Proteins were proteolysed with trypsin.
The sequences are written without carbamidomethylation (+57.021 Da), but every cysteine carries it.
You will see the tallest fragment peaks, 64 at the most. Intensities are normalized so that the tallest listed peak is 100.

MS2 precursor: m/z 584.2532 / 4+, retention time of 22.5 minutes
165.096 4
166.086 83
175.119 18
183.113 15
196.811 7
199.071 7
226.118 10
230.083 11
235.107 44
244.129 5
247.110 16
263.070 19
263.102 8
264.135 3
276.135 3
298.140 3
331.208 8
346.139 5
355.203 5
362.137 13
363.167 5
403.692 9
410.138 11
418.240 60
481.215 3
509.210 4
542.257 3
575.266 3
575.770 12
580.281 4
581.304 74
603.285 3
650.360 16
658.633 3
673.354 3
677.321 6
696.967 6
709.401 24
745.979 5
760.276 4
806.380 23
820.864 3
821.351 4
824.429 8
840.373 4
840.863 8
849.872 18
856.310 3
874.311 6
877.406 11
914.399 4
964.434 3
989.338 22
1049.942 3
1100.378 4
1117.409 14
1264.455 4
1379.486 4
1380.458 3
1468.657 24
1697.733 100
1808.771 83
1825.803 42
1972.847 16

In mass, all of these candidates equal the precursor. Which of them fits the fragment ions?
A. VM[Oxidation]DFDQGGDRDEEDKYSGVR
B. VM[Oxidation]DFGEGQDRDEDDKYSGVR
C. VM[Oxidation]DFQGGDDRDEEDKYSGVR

Answer C: VM[Oxidation]DFQGGDDRDEEDKYSGVR.

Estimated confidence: firm
Interpreted peaks: 1697.733 = y15, 1808.771 = y16-NH3, 581.304 = y5, 418.240 = y4, 235.107 = DF-CO internal, 1825.803 = y16, 709.401 = y6, 1468.657 = y12, 263.070 = M[Oxidation]D internal, 175.119 = y1, 247.110 = b2, 1972.847 = y17, 183.113 = b2-CH4SO, 362.137 = b3, 410.138 = M[Oxidation]DF internal, 331.208 = y3, 263.102 = DF internal, 840.863 = y15-NH3 2+, 824.429 = y7, 677.321 = y11 2+, 355.203 = y6 2+, 244.129 = DK internal, 509.210 = b4, 840.373 = y15-H2O 2+, 276.135 = FQ internal, 298.140 = b3-CH4SO, 820.864 = y14 2+